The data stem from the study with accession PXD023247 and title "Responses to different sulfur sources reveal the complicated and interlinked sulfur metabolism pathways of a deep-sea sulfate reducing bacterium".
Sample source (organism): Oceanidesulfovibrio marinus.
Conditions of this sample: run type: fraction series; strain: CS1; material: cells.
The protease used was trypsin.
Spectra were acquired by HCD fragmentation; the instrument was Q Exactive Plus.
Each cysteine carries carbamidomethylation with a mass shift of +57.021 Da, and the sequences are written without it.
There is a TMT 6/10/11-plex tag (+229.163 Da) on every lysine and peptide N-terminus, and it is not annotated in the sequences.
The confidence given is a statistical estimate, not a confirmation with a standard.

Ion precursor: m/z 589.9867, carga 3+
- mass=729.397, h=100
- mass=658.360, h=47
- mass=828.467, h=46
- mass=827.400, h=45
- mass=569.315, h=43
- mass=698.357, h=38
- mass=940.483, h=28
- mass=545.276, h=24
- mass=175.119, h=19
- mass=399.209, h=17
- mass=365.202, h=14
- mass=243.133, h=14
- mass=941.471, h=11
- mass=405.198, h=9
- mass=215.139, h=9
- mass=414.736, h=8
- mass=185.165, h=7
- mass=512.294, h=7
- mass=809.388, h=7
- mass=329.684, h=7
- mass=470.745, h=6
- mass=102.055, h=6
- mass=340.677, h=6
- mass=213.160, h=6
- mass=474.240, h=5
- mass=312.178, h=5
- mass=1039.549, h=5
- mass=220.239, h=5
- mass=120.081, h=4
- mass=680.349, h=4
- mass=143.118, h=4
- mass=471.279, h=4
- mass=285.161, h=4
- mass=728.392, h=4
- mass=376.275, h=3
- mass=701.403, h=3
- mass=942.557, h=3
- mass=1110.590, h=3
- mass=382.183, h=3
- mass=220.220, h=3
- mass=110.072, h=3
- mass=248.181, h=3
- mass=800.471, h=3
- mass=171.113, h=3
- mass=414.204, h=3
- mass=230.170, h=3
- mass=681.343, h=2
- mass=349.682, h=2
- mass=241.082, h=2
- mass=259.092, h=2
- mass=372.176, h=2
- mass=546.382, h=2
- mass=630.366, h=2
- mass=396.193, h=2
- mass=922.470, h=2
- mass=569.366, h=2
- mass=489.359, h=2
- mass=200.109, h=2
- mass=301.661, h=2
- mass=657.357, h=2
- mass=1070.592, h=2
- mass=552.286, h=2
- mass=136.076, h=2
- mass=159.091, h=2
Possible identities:
* DEALAVLEEGLSHR, probability 0.99
Mods: only the fixed ones | Elemental formula: C73[13C]4H127N20[15N]O26 | Share of listed intensity explained: 87% | Source protein: PEP-CTERM system TPR-repeat protein PrsT (prsT, A0A6P1ZFK3) | Taxon: Oceanidesulfovibrio marinus | Measured neutral mass: 1766.938 Da | Order not fixed by the main ion series: D1-E2
Peak assignments:
- mass=729.397, h=100, assignment=b5
- mass=658.360, h=47, assignment=b4
- mass=828.467, h=46, assignment=b6
- mass=827.400, h=45, assignment=y7
- mass=569.315, h=43, assignment=y5
- mass=698.357, h=38, assignment=y6
- mass=940.483, h=28, assignment=y8
- mass=545.276, h=24, assignment=b3
- mass=175.119, h=19, assignment=y1
- mass=399.209, h=17, assignment=y3
- mass=365.202, h=14, assignment=none
- mass=243.133, h=14, assignment=internal LE
- mass=941.471, h=11, assignment=none
- mass=405.198, h=9, assignment=y7-H2O(2+)
- mass=215.139, h=9, assignment=internal LE-CO
- mass=414.736, h=8, assignment=none
- mass=185.165, h=7, assignment=internal VL-CO
- mass=512.294, h=7, assignment=y4
- mass=809.388, h=7, assignment=y7-H2O
- mass=329.684, h=7, assignment=none
- mass=470.745, h=6, assignment=y8(2+)
- mass=102.055, h=6, assignment=E immonium
- mass=340.677, h=6, assignment=y6-H2O(2+)
- mass=213.160, h=6, assignment=internal VL
- mass=474.240, h=5, assignment=b2
- mass=312.178, h=5, assignment=y2
- mass=1039.549, h=5, assignment=y9
- mass=220.239, h=5, assignment=none
- mass=120.081, h=4, assignment=none
- mass=680.349, h=4, assignment=y6-H2O
- mass=143.118, h=4, assignment=internal AV-CO
- mass=471.279, h=4, assignment=none
- mass=285.161, h=4, assignment=y5(2+)
- mass=728.392, h=4, assignment=none
- mass=376.275, h=3, assignment=none
- mass=701.403, h=3, assignment=a5
- mass=942.557, h=3, assignment=none
- mass=1110.590, h=3, assignment=y10
- mass=382.183, h=3, assignment=y3-NH3
- mass=220.220, h=3, assignment=none
- mass=110.072, h=3, assignment=H immonium
- mass=248.181, h=3, assignment=none
- mass=800.471, h=3, assignment=a6
- mass=171.113, h=3, assignment=internal AV
- mass=414.204, h=3, assignment=y7(2+)
- mass=230.170, h=3, assignment=intact tag
- mass=681.343, h=2, assignment=none
- mass=349.682, h=2, assignment=y6(2+)
- mass=241.082, h=2, assignment=internal EE-H2O
- mass=259.092, h=2, assignment=internal EE
- mass=372.176, h=2, assignment=internal LEE
- mass=546.382, h=2, assignment=none
- mass=630.366, h=2, assignment=a4
- mass=396.193, h=2, assignment=none
- mass=922.470, h=2, assignment=y8-H2O
- mass=569.366, h=2, assignment=none
- mass=489.359, h=2, assignment=none
- mass=200.109, h=2, assignment=y3(2+)
- mass=301.661, h=2, assignment=none
- mass=657.357, h=2, assignment=none
- mass=1070.592, h=2, assignment=b8
- mass=552.286, h=2, assignment=y5-NH3
- mass=136.076, h=2, assignment=none
- mass=159.091, h=2, assignment=none